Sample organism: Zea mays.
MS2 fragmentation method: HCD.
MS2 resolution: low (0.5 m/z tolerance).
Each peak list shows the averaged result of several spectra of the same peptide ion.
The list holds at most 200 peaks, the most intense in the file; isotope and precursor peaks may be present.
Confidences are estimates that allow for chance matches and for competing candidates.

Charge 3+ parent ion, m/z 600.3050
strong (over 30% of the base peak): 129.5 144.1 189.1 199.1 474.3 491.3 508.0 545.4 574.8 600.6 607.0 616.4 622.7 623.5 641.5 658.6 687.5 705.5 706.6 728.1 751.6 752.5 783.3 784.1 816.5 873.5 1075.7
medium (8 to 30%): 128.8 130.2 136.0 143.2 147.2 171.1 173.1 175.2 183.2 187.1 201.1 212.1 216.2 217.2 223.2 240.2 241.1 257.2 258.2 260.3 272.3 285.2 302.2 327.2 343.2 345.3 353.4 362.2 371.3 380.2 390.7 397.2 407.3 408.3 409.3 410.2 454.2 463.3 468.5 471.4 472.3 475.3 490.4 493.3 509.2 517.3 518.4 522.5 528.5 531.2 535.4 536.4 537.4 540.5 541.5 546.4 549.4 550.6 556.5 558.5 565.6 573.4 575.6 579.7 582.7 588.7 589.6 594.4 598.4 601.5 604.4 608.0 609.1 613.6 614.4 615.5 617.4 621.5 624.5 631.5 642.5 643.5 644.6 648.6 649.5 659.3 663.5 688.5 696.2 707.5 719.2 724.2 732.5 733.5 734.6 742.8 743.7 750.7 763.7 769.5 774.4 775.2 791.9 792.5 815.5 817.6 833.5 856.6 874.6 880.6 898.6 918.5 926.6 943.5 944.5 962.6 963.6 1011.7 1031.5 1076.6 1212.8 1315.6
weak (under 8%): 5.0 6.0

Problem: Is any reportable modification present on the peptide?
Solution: Yes. Modification entry: oxidation on M13.

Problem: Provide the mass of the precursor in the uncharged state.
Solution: First m/z − 1.00728, then × 3: 1797.893 Da.

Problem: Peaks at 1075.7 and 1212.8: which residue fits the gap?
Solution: Difference 137.1, in line with histidine (H) (residue mass 137.1).

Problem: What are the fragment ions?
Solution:
147.2,y1
260.3,y2
407.3,y3
535.4,y4
648.6,y5
705.5,y6
833.5,y7
962.6,y8
1075.7,y9
1212.8,y10
607.0,y10++
663.5,y11++
728.1,y12++
791.9,y13++
217.2,b2
474.3,b4
724.2,b6
199.1,b2-H2O
189.1,a2
706.6,y6 13C
963.6,y8 13C
1076.6,y9 13C

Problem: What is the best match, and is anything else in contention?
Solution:
1) DTQEIHLEQGLQM(ox)LK: 99%

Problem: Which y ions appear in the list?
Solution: y1, y2, y3, y4, y5, y6, y7, y8, y9, y10, y11, y12 and y13.

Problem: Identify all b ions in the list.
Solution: b2, b4 and b6.